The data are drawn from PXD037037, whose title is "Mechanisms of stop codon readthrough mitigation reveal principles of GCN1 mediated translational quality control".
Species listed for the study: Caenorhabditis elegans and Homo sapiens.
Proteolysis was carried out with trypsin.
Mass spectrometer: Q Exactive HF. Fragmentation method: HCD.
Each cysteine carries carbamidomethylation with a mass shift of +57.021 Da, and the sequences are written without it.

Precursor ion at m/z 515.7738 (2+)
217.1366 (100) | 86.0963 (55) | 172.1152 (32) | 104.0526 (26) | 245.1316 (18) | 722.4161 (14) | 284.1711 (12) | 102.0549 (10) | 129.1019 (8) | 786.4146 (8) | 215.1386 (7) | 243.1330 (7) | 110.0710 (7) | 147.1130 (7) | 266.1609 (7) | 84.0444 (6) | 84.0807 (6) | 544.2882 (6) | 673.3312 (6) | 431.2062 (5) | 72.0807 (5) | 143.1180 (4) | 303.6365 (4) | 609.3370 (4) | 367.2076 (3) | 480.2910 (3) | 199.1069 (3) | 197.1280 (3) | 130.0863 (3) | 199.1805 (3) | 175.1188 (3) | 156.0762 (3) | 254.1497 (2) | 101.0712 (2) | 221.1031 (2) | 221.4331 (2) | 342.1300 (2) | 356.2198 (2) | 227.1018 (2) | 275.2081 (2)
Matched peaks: 147.1130 (y1), 284.1711 (y2), 431.2062 (y3), 544.2882 (y4), 673.3312 (y5), 786.4146 (y6), 245.1316 (b2), 129.1019 (y1-18), 130.0863 (y1-17), 266.1609 (y2-18), 367.2076 (y3-64), 480.2910 (y4-64), 609.3370 (y5-64), 722.4161 (y6-64), 217.1366 (a2), 215.1386 (internal-LE-28), 243.1330 (internal-LE), 356.2198 (internal-ILE), 84.0444 (imm. E-18), 84.0807 (imm. K-17), 86.0963 (imm. L/I), 102.0549 (imm. E), 104.0526 (imm. M), 110.0710 (imm. H)
Peptide candidates:
- MILEIM[Oxidation]HK - 0.99
Calculated monoisotopic mass: 1029.5351 Da
Intensity explained: 81%
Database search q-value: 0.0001
Protein's organism: Homo sapiens
Residues the ladder does not order: M1-I2